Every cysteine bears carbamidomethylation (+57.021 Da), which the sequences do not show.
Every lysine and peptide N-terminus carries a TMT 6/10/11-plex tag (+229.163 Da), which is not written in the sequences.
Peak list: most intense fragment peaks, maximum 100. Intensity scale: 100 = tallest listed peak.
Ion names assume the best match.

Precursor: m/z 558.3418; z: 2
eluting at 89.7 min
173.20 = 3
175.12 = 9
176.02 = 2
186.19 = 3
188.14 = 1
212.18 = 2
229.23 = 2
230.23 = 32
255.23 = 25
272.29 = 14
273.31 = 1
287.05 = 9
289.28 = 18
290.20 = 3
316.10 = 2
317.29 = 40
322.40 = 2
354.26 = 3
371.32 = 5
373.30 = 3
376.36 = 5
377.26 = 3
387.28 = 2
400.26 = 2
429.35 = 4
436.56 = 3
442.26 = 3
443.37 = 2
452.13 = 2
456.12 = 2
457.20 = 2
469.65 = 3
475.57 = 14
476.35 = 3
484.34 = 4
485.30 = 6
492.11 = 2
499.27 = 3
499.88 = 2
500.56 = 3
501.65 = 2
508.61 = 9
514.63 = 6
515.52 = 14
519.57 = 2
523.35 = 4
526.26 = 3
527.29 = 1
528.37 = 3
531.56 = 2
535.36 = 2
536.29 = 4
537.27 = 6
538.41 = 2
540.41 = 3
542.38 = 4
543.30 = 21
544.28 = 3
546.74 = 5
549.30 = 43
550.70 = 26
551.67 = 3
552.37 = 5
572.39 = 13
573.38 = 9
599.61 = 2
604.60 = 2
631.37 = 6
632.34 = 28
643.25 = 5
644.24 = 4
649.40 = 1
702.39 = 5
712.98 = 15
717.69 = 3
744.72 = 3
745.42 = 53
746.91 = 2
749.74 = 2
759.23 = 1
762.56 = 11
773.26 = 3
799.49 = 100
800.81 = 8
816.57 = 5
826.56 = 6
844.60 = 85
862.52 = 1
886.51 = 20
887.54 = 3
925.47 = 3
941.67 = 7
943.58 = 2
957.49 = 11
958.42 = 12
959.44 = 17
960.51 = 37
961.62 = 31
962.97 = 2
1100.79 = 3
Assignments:
- y1, 175.12
- y2, 272.29
- y3, 371.32
- y4, 484.34
- y5, 631.37
- y6, 702.39
- y7, 799.49
- b1, 317.29
- b3, 485.30
- b4, 632.34
- b5, 745.42
- b6, 844.60
- b7, 941.67
- y2-NH3, 255.23
- y3-NH3, 354.26
- b6-H2O, 826.56
- a1, 289.28
- a6, 816.57
- precursor-H2O^2+, 549.30
Best candidate: SPAFLVPR - near certain
Chemical formula: C50[13C]4H87N12[15N]O12; Theoretical neutral mass: 1114.6702 Da; Precursor error: -1.0 ppm; Matched intensity: 49%; Bond coverage: 7 of 7

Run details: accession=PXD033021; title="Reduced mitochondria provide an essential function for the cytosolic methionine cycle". Species of origin: Paratrimastix pyriformis. Conditions of this sample: material: cells; tmt channels: differential centrifugation subcellular fractions (LOPIT). Digestion protease: trypsin. Recorded with CID fragmentation (instrument: Orbitrap Fusion). The fragment scans are low resolution (about ±0.5 m/z).